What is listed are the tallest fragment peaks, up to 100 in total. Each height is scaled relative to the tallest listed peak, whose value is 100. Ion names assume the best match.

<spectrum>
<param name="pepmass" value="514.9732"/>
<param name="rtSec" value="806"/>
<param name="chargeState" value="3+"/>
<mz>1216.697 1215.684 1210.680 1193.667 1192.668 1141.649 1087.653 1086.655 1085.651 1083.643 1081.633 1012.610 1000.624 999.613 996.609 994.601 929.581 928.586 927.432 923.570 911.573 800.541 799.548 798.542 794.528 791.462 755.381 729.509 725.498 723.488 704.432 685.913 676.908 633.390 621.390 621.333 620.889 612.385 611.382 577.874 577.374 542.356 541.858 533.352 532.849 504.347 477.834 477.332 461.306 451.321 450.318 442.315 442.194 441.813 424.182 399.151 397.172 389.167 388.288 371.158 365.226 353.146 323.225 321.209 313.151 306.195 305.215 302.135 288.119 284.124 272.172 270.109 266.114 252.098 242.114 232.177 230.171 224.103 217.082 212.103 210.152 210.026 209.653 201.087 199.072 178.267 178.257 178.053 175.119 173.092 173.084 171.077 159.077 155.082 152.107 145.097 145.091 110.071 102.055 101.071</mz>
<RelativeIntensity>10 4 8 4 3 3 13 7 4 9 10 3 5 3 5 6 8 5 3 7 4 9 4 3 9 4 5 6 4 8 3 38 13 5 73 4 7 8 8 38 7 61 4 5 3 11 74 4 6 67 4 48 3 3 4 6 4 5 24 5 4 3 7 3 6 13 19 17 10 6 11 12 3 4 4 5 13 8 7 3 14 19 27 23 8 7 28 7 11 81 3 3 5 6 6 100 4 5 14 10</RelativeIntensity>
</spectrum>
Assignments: 102.055 [imm. E], 145.097 [a2], 155.082 [b2-H2O], 159.077 [SA internal], 173.092 [b2], 199.072 [ES-H2O internal], 201.087 [AE internal], 217.082 [ES internal], 270.109 [AES-H2O internal], 284.124 [b3-H2O], 288.119 [AES internal], 302.135 [b3], 305.215 [whole tag], 371.158 [b4-H2O], 389.167 [b4], 442.194 [b5-H2O], 442.315 [y2(2+)], 451.321 [y1], 477.834 [y3(2+)], 504.347 [AK[TMTpro] internal], 533.352 [y4-H2O(2+)], 542.356 [y4(2+)], 577.874 [y5(2+)], 612.385 [y6-H2O(2+)], 621.390 [y6(2+)], 633.390 [EAK[TMTpro] internal], 676.908 [y7-H2O(2+)], 685.913 [y7(2+)], 704.432 [AEAK[TMTpro] internal]
Ranked matches:
1. TAESAEAK[TMTpro]K[TMTpro] (confidence 0.99)
Modified residues: a TMTpro tag on K8 and a TMTpro tag on K9 | Molecular formula: C54[13C]14H117N13[15N]4O22 | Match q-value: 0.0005 | From protein: Titin (Ttn, A0A5K1VVQ9) | Residues: 34745-34753 | Protein's organism: Mus musculus | Neutral mass: 1541.898 Da

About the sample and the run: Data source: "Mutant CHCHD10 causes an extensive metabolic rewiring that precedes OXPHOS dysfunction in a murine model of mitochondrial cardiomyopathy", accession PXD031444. Organism of origin: Mus musculus. Conditions of this sample: material: heart. Proteolysis: trypsin. The instrument was Orbitrap Fusion Lumos, and the fragmentation method was HCD.